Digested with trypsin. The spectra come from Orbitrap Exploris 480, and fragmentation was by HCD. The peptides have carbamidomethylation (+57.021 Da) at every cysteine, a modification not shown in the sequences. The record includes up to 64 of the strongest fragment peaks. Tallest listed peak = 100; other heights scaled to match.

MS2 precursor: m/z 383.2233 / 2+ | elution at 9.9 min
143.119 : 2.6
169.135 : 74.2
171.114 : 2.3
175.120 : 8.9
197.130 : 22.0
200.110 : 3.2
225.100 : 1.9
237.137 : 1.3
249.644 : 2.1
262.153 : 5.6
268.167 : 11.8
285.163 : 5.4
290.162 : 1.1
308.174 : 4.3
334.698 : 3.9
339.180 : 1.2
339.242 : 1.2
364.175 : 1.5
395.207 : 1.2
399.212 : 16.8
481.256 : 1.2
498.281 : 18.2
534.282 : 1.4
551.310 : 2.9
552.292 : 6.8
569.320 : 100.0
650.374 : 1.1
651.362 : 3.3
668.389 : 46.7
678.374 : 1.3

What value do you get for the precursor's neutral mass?
764.432 Da [(m/z − 1.00728) × 2].

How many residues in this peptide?
Its length is 7 residues.

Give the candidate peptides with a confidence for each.
PVAVHSR, firm, 99%

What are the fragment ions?
569.32 is y5; 169.14 is a2; 668.39 is y6; 197.13 is b2; 498.28 is y4; 399.21 is y3; 268.17 is b3; 175.12 is y1; 552.29 is y5-17; 262.15 is y2; 285.16 is y5^2; 308.17 is int. AVH; 334.70 is y6^2; 651.36 is y6-17; 551.31 is y5-18; 143.12 is int. VA-28; 171.11 is int. VA; 249.64 is y4^2; 225.10 is int. HS; 237.14 is int. VH; 395.21 is int. AVHS; 481.26 is y4-17; 650.37 is y6-18

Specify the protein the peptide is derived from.
Ribosomal protein L19 (LOC113496638, A0A7E5VTX2), residues 54 to 60.